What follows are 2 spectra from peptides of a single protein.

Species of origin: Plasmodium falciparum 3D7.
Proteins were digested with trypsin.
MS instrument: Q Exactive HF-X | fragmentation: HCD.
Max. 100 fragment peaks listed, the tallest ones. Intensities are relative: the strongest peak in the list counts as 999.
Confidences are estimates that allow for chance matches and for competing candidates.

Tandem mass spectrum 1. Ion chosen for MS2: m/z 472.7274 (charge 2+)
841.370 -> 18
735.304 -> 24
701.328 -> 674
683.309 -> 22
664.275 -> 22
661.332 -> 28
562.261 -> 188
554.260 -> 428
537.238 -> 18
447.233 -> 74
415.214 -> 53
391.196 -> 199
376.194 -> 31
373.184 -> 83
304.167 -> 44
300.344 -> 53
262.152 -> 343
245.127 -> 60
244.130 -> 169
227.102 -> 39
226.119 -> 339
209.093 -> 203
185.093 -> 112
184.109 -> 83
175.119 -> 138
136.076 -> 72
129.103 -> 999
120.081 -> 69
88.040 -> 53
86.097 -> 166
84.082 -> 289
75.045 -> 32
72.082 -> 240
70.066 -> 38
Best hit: DKFYESR
Confidence: 0.99
Ion assignments: 84.082 -> Imm-K-NH3, 88.040 -> a1, 120.081 -> Imm-F, 136.076 -> Imm-Y, 175.119 -> y1, 226.119 -> b2-H2O, 227.102 -> b2-NH3, 244.130 -> b2, 245.127 -> y2-NH3, 262.152 -> y2, 373.184 -> b3-H2O, 391.196 -> b3, 415.214 -> y6++, 537.238 -> b4-NH3, 554.260 -> b4, 683.309 -> b5, 701.328 -> y5

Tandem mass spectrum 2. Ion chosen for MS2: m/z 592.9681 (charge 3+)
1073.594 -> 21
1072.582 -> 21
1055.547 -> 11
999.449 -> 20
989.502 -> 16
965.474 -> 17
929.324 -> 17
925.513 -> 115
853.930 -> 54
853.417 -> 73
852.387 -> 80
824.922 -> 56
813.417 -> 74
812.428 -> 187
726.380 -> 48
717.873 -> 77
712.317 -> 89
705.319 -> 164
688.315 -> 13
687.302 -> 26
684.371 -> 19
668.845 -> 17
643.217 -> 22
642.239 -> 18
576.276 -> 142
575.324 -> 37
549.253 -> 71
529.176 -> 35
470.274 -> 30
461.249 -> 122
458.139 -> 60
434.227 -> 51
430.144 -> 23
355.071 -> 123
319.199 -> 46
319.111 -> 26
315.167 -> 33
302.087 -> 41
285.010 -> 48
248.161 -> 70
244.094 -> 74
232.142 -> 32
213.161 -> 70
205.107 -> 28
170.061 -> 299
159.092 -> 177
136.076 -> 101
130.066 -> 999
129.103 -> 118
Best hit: AGDVVRVDIFEDTQGR
Confidence: 0.99
Ion assignments: 232.142 -> y2, 244.094 -> b3, 461.249 -> y4, 470.274 -> internal-DVVR, 576.276 -> y5, 687.302 -> y6-H2O, 705.319 -> y6, 717.873 -> y12++, 812.428 -> b8, 824.922 -> y14++, 852.387 -> y7, 925.513 -> b9, 965.474 -> y8, 1055.547 -> b10-NH3, 1072.582 -> b10, 1073.594 -> b10 isotope

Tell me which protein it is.
Single-strand telomeric DNA-binding protein GBP2, putative (PF3D7_1006800, Q8IJX3).

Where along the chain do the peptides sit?
AGDVVRVDIFEDTQGR (35-50), DKFYESR (106-112).

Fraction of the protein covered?
Covered residues: 23/246 (9%).